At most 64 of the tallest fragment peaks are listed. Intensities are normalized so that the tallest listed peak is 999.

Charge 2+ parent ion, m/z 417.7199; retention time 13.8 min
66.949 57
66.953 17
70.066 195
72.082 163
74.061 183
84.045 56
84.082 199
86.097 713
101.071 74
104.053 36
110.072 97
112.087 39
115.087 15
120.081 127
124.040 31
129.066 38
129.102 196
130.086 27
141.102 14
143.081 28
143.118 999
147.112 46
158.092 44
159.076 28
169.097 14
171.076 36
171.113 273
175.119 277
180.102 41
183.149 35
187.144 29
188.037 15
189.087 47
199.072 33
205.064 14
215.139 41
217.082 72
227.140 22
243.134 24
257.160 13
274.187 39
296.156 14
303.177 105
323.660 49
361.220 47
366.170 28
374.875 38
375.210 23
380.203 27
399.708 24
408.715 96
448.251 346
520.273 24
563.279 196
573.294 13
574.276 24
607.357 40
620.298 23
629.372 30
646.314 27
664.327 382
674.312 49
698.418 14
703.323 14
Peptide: GLTDSSVR, 99%
Modifications: none; Chemical formula: C33H59N11O14; Theoretical neutral mass: 833.4243 Da; Backbone bonds with an ion: 6 of 7; From protein: Uncharacterized protein (MXAN_1360, Q1DCK6); Residues: 230-237; Measured neutral mass: 833.425 Da; Order not fixed by the main ion series: G1-L2
Peak labels:
72.082 → V immonium
74.061 → T immonium
86.097 → L/I immonium
112.087 → R-NH3 immonium
143.118 → a2
158.092 → y1-NH3
171.113 → b2
175.119 → y1
187.144 → internal LT-CO
189.087 → internal TD-CO
199.072 → internal TD-H2O
215.139 → internal LT
217.082 → internal TD
257.160 → y2-NH3
274.187 → y2
323.660 → y6-H2O²⁺
361.220 → y3
380.203 → y7-H2O²⁺
408.715 → prec-H2O²⁺
448.251 → y4
563.279 → y5
646.314 → y6-H2O
664.327 → y6

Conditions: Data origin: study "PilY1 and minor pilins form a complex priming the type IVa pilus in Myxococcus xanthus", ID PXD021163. The analysed material came from Myxococcus xanthus DK 1622. Sample details: strain: DK1622 derivative. The proteins underwent trypsin digestion. Instrument | Q Exactive.